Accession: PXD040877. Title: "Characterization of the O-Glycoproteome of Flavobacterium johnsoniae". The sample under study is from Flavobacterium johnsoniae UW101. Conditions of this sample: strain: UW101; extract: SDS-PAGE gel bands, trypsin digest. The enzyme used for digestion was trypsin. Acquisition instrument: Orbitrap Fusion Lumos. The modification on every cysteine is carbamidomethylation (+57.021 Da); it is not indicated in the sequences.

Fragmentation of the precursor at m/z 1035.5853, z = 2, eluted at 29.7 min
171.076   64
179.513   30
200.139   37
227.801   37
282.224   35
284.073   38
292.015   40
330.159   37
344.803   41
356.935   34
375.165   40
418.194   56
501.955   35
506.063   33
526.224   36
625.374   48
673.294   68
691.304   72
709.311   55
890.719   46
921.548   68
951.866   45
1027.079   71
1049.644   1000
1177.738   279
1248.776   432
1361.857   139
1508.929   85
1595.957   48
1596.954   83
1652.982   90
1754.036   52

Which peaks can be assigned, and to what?
625.37 = y5 | 1049.64 = y9 | 1177.74 = y10 +K | 1248.78 = y11 +A | 1361.86 = y12 +I | 1508.93 = y13 +F | 1595.96 = y14 +S | 1652.98 = y15 +G | 1754.04 = y16 +T | 418.19 = b4 | 709.31 = b7 +GSF | 171.08 = b2-H2O | 691.30 = b7-H2O | 1027.08 = p-NH3^2+ | 200.14 = int(AK) | 1596.95 = y14 isotope

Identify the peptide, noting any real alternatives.
STQTGSFIAKPTILRPQPK
Confidence: 99%

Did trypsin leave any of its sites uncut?
Missed cleavages: none.

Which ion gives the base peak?
The signal at m/z 1049.644 corresponds to y9, namely the last 9 residues (PTILRPQPK), charge 1+.

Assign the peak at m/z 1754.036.
m/z 1754.036 is assigned as y16, that is, the last 16 residues (TGSFIAKPTILRPQPK), charge 1+.

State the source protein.
MG2 domain-containing protein (Fjoh_1434, A5FK07), residues 480 to 498.